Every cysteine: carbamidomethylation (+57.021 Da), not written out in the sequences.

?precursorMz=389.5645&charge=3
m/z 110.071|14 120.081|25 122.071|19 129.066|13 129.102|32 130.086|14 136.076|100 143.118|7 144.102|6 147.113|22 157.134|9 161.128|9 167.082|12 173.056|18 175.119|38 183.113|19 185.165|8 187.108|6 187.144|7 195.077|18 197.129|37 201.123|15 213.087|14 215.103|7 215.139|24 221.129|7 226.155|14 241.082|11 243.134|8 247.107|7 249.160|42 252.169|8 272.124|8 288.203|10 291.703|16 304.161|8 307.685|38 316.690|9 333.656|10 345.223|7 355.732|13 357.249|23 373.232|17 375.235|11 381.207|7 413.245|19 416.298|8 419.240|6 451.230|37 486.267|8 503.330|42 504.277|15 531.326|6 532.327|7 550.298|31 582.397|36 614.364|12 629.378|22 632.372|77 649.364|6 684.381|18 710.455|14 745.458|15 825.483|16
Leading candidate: ELVDGAPK[Methyl]PVK (unlikely, 25%); alternatively ELVDGAPKPVK[Methyl] (unlikely, 20%)
These differ only in where the modification sits.
Labelled peaks for the leading candidate: 147.11 y1 +K, 582.40 y5, 291.70 y5^2, 710.46 y7 +GA, 355.73 y7^2, 825.48 y8 +D, 413.25 y8^2, 243.13 b2 +EL, 129.10 y1-18, 130.09 y1-17, 215.14 a2

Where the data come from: Cleavage enzyme: trypsin. Peptides were fragmented with HCD and the spectra were recorded on Orbitrap Exploris 480.